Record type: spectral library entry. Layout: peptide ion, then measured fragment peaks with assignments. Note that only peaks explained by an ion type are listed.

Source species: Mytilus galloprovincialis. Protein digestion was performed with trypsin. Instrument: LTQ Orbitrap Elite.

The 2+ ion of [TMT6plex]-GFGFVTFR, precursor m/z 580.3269
- 112.087 (52) = imm. R-NH3,
- 120.081 (562) = imm. F,
- 158.092 (150) = y1-NH3,
- 175.119 (557) = y1,
- 230.170 (295) = cleaved tag,
- 259.196 (44) = a1,
- 287.191 (128) = b1,
- 305.160 (156) = y2-NH3,
- 322.188 (87) = y2,
- 352.164 (40) = int(FGF),
- 406.208 (82) = y3-NH3,
- 406.264 (79) = a2,
- 423.233 (85) = y3,
- 434.260 (47) = b2,
- 491.281 (444) = b3,
- 610.354 (523) = a4,
- 638.349 (1000) = b4,
- 709.421 (189) = a5,
- 726.393 (187) = y6,
- 737.418 (337) = b5,
- 820.452 (79) = b6-H2O,
- 838.470 (196) = b6,
- 873.460 (87) = y7
Certainty: confident, 99%